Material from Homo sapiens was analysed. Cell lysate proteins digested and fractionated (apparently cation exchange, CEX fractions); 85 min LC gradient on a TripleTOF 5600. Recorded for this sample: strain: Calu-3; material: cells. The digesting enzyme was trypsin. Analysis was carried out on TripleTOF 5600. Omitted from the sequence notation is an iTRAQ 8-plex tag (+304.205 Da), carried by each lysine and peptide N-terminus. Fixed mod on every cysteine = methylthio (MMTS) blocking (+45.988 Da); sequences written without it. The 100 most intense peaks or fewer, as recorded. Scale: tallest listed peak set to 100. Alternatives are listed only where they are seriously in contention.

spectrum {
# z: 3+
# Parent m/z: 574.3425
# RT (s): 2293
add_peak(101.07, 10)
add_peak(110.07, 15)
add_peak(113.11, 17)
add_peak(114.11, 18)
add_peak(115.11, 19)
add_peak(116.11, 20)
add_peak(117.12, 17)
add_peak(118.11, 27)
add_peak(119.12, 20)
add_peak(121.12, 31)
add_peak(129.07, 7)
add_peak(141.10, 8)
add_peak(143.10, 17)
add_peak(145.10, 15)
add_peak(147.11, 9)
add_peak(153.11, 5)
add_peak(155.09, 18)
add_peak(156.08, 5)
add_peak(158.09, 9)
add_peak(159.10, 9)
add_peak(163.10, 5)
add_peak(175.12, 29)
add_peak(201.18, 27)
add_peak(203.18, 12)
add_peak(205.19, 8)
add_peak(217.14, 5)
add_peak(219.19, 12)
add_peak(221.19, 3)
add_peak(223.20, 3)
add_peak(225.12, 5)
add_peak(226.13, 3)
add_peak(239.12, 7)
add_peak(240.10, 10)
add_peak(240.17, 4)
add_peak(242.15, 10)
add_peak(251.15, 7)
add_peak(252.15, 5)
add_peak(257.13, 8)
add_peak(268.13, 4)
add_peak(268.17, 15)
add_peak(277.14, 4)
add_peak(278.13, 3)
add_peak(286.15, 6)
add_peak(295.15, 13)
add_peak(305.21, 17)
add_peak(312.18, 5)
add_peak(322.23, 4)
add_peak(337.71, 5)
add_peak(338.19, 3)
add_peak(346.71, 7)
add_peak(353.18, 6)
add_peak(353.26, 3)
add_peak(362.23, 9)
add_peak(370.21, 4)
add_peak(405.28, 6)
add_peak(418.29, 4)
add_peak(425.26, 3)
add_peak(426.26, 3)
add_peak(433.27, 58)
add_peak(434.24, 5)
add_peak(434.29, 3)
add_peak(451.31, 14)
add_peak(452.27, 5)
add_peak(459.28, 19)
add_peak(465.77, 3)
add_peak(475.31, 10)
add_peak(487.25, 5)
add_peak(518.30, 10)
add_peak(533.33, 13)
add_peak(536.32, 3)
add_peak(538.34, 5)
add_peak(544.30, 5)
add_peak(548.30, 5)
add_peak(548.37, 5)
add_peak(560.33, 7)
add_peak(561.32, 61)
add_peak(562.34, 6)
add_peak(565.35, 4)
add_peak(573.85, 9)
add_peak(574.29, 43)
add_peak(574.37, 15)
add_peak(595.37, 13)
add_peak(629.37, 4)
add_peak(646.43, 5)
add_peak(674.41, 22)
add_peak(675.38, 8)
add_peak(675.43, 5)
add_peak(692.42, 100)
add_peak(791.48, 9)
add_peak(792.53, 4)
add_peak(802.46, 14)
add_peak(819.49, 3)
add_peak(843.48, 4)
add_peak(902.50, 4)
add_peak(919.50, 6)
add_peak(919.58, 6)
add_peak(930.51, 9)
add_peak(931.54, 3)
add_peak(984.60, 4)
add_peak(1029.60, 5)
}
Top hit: QQLQQVPGLLHR (confidence 99%)
Modifications: only the fixed ones
Monoisotopic mass: 1720.0051 Da
Matched intensity: 56%
Bonds covered: 11 of 11
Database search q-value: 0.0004
From protein: Tubulin--tyrosine ligase-like protein 12 (TTLL12, Q14166)
Protein's organism: Homo sapiens
Residues whose order the peaks leave open: none
Ion assignments: 692.42 -> y(6), 561.32 -> b(2), 433.27 -> b(1), 121.12 -> reporter, 175.12 -> y(1), 118.11 -> reporter, 674.41 -> b(3), 116.11 -> reporter, 119.12 -> reporter, 115.11 -> reporter, 114.11 -> reporter, 117.12 -> reporter, 305.21 -> cleaved tag, 113.11 -> reporter, 110.07 -> immonium H, 268.17 -> internal PGL, 802.46 -> b(4), 595.37 -> y(5), 295.15 -> y(2)-17, 533.33 -> a(2), 101.07 -> immonium Q, 930.51 -> b(5), 791.48 -> y(7), 158.09 -> y(1)-17, 346.71 -> y(6)^2, 251.15 -> internal LH, 405.28 -> a(1), 1029.60 -> b(6), 312.18 -> y(2), 646.43 -> a(3), 538.34 -> y(4), 544.30 -> b(2)-17, 902.50 -> y(8)-17, 338.19 -> y(6)-17^2, 425.26 -> y(3)